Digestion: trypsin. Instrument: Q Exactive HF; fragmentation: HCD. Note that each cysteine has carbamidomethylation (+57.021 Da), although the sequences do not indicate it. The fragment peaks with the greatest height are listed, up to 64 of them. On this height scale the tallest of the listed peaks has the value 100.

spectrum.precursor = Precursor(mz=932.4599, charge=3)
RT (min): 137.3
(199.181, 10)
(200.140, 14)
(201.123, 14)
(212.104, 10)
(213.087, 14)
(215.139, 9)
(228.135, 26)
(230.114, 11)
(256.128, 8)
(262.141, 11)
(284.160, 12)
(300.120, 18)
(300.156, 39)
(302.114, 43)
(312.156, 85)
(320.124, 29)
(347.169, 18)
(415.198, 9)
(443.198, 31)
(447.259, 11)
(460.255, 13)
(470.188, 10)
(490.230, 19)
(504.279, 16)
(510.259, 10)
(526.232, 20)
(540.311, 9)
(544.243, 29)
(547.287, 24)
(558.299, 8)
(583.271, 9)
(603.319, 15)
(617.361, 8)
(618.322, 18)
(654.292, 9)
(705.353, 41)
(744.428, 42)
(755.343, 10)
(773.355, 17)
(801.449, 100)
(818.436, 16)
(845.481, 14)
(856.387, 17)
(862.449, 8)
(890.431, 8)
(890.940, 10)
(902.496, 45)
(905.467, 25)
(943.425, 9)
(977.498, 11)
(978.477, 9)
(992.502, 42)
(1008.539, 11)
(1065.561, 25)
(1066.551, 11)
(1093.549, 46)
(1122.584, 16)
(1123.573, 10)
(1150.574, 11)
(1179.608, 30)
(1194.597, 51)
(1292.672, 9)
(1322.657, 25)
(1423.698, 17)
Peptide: SPLLGTRCDIQMTQTTSSLSASLGDR
Probability correct: 85%
Next best: other, 15%
PTMs: only the fixed ones; Chemical formula: C113H195N35O43S2; Calculated mass: 2794.3589 Da; Mass error: -0.4 ppm; Share of listed intensity explained: 25%; Backbone bonds with an ion: 12 of 25; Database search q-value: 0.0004; Observed mass: 2794.358 Da; Order not fixed by the main ion series: S1-M12, G24-R26
Peak assignments: y3 347.169, y4 460.255, y5 547.287, y6 618.322, y7 705.353, y8 818.436, y9 905.467, y10 992.502, y11 1093.549, y12 1194.597, y13 1322.657, y14 1423.698